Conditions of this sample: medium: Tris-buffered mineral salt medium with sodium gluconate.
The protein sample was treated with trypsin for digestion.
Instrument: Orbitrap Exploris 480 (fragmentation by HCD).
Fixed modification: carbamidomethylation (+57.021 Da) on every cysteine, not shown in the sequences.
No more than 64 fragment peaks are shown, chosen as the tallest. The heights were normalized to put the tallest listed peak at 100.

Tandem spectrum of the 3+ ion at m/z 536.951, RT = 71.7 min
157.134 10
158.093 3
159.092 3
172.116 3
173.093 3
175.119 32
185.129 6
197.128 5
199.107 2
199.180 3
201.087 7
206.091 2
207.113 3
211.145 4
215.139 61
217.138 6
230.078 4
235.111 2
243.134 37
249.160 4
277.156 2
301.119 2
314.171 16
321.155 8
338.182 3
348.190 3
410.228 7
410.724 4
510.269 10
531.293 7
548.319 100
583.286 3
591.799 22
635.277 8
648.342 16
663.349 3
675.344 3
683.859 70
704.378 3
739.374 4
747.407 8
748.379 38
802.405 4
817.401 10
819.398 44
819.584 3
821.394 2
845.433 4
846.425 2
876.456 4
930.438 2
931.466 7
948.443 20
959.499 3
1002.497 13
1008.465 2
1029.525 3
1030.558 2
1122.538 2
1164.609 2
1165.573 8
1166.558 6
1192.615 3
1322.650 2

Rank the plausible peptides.
LEALYAERDPLYR
Match confidence: 99%

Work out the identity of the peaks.
548.319: y4, 683.859: y11^2+, 215.139: a2, 748.379: y12^2+, 243.134: b2, 175.119: y1, 591.799: y9^2+, 314.171: b3, 648.342: y10^2+, 1002.497: y8-NH3, 157.134: internal AL-CO, 510.269: y8^2+, 321.155: y2-NH3, 1165.573: y9-NH3, 201.087: internal EA, 931.466: y7-NH3, 410.228: y6^2+, 531.293: y4-NH3, 185.129: internal AL, 211.145: internal PL, 739.374: y12-H2O^2+, 249.160: internal LY-CO, 158.093: y1-NH3, 583.286: y9-NH3^2+, 173.093: internal EA-CO, 348.190: internal ALY, 663.349: y5, 675.344: y11-NH3^2+, 338.182: y2, 277.156: internal LY

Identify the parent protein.
Shikimate kinase (aroK, Q1LI87), residues 163 to 175.

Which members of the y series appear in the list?
y1, y2, y4, y5, y6, y8, y9, y10, y11 and y12.

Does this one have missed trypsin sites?
1 in total, after R8.